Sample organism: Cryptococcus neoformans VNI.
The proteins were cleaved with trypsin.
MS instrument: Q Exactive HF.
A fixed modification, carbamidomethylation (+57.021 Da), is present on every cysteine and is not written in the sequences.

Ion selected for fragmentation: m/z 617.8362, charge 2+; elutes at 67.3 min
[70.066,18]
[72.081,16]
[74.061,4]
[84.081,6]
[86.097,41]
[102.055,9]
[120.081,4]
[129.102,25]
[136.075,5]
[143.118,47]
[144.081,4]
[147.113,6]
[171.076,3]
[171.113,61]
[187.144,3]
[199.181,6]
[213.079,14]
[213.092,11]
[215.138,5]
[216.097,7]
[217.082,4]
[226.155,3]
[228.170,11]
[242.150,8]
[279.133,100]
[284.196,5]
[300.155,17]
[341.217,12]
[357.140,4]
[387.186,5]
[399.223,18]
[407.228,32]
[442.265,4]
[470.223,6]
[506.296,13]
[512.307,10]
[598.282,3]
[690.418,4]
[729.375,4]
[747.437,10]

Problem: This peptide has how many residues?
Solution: A total of 12 residues.

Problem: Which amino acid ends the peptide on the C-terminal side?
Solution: It is tyrosine (Y).

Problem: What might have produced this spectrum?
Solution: GLESTGAIVKPY, 0.99

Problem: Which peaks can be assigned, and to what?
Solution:
m/z 70.07: P immonium
m/z 72.08: V immonium
m/z 74.06: T immonium
m/z 84.08: K-NH3 immonium
m/z 86.10: L/I immonium
m/z 102.06: E immonium
m/z 136.08: Y immonium
m/z 143.12: a2
m/z 171.11: b2
m/z 217.08: ES internal
m/z 226.16: KP internal
m/z 228.17: VK internal
m/z 242.15: GAI internal
m/z 279.13: y2
m/z 284.20: AIV internal
m/z 300.16: b3
m/z 341.22: GAIV internal
m/z 387.19: b4
m/z 407.23: y3
m/z 470.22: b5-H2O
m/z 506.30: y4
m/z 598.28: b7-H2O
m/z 690.42: y6
m/z 729.38: b8
m/z 747.44: y7

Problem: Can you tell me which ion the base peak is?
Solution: For m/z 279.133, the assignment is y2: the last 2 residues (PY), charge 1+.